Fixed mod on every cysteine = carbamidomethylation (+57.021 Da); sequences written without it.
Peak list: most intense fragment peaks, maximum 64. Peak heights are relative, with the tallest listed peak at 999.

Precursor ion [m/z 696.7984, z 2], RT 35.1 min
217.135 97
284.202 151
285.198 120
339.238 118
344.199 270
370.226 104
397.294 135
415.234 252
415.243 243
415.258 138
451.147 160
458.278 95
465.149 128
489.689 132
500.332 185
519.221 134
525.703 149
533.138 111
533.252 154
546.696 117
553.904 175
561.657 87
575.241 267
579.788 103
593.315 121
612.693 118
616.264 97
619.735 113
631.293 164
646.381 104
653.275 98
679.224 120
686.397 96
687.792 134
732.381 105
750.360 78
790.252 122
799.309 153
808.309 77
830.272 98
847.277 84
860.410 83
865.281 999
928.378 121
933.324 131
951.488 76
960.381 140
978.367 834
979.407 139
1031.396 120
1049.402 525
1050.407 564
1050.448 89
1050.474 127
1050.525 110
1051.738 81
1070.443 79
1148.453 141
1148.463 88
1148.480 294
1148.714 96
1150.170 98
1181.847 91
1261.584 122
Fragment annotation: y4+ at 679.224, y6+ at 865.281, y7+ at 978.367, y7++ at 489.689, y8+ at 1049.402, y9+ at 1148.463, b3+ at 344.199, b4+ at 415.234, y5-H2O+ at 790.252, y6-H2O+ at 847.277, y8-H2O+ at 1031.396, a2+ at 217.135, precursor-H2O++ at 687.792, y8+ M+1 at 1050.407
Ranked matches: {"MLVALGECY(ph)EK": 0.99}
Modified residues: phosphorylation on Y9
Explained intensity: 41%
Bonds covered: 5 of 10
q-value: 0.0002
Organism: Homo sapiens

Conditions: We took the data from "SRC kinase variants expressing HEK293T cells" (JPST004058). Organism of origin: Homo sapiens. Conditions of this sample: strain: HEK293T; material: cell lysate; extract: TiO2 phosphopeptide enrichment. enzyme=trypsin.